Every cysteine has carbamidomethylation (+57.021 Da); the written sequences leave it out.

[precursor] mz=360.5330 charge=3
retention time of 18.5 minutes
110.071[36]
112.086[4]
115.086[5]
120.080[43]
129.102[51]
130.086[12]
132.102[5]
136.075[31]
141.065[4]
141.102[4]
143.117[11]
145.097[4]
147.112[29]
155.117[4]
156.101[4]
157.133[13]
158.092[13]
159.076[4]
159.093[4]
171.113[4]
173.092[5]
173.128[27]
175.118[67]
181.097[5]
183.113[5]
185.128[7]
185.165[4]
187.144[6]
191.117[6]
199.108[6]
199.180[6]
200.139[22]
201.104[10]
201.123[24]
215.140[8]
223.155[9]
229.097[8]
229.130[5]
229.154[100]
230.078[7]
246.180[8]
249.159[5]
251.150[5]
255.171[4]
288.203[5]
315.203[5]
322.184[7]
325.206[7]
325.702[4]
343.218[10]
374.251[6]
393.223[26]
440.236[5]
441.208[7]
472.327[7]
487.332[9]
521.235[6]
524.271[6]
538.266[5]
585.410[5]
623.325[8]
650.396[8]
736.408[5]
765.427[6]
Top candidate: TVNDYLAKR
Estimated confidence: 0.99
PTMs: none
Chemical formula: C47H78N14O15
Monoisotopic mass: 1078.5771 Da
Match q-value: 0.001
Precursor neutral mass: 1078.577 Da
Cleavage: one end was not made by the enzyme
Residues the ladder does not order: T1-V2, A7-K8
Peak labels: y1+ (175.118), y3+ (374.251), y4+ (487.332), y5+ (650.396), y5++ (325.702), y6+ (765.427), y7++ (440.236), b2+ (201.123), y1-NH3+ (158.092), b2-H2O+ (183.113), a2+ (173.128), R-NH3 immonium (112.086), Y immonium (136.075), y1-NH3+ iso1 (159.093)

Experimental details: The sample: organism: human gut metagenome; material: feces (ex vivo cultured gut microbiota). enzyme=trypsin. Instrument: Orbitrap Exploris 480 (fragmentation by HCD).